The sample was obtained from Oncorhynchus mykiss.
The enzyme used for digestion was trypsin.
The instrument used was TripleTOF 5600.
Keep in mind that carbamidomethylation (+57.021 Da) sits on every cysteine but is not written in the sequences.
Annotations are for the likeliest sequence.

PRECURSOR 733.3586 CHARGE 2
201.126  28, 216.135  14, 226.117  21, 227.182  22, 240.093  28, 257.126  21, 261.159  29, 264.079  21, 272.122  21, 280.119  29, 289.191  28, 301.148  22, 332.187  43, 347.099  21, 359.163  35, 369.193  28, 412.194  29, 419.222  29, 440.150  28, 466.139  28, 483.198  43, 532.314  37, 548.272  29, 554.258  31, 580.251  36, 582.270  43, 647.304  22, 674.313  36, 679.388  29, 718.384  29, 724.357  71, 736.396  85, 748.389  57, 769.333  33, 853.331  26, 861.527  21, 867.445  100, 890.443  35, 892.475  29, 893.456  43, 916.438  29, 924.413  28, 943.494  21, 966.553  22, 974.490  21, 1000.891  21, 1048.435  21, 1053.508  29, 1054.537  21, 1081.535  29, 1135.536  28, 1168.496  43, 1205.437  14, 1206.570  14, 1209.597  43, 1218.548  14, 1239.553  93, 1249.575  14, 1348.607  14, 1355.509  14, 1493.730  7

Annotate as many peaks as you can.
261.159 y_2 +NK
332.187 y_3 +A
419.222 y_4 +S
532.314 y_5 +L
679.388 y_6 +F
736.396 y_7 +G
867.445 y_8 +M
1081.535 y_10 +DV
1209.597 y_11 +Q
257.126 b_2 +QQ
718.384 y_7-H2O
769.333 b_7-H2O
724.357 parent-H2O++

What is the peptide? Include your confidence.
QQQDVMGFLSANK
Conf.: almost certain